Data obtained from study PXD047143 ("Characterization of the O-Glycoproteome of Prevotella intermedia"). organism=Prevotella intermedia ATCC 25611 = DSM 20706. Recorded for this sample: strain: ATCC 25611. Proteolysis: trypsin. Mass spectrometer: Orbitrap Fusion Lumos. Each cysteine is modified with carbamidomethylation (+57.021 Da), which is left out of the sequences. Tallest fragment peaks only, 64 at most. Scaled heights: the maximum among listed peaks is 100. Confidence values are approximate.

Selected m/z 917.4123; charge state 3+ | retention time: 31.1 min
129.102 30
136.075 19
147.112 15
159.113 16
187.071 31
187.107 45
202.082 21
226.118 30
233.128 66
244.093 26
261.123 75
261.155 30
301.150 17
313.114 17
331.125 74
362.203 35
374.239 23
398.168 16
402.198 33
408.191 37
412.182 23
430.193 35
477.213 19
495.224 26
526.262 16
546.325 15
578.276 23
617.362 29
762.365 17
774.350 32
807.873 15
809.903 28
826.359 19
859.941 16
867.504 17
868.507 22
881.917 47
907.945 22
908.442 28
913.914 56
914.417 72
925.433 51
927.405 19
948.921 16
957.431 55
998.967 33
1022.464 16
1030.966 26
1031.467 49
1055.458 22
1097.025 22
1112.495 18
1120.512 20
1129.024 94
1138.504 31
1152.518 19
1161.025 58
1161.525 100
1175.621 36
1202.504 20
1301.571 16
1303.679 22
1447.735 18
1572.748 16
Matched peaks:
ion	m/z
y1 +K	147.112
y3 +SQ	362.203
y5 +SE	578.276
y7 +TM[Oxidation]	826.359
y8 +T	927.405
y9 +Q	1055.458
y10 +M[Oxidation]	1202.504
y11 +V	1301.571
y14^2 +ANK	807.873
y16^2 +PD	913.914
y17^2 +S	957.431
y18^2 +F	1030.966
y19^2 +Y	1112.495
y20^2 +P	1161.025
b2 +VS	187.107
b4 +GG	301.150
b5 +E	430.193
y1-18	129.102
y7-64	762.365
y10-64	1138.504
y16-64^2	881.917
y17-64^2	925.433
y17-17^2	948.921
y18-64^2	998.967
y20-64^2	1129.024
y20-17^2	1152.518
b3-18	226.118
b5-18	412.182
a2	159.113
a5	402.198
int. SGG	202.082
int. GGE	244.093
int. SGGE	331.125
int. YFS	398.168
int. PYF	408.191
int. PYFS	495.224
int. PDANK	526.262
Imm-Y	136.075
y16^2 isotope	914.417
y18^2 isotope	1031.467
y20^2 isotope	1161.525
Suggested sequence: VSGGEPYFSPDANKVM[Oxidation]QTTM[Oxidation]SESQK - 99%
PTMs: oxidation on M16 and oxidation on M20
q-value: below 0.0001
Protein: Chaperone protein ClpB (clpB, A0A2G9IGD8)
Protein's organism: Prevotella intermedia
Measured neutral mass: 2749.215 Da
Probably mixed in: DVNGGSGASGYHIATALNK (2+, m/z 916.45): y2 261.155, y3 374.239, y5 546.325, y6 617.362, y8 867.504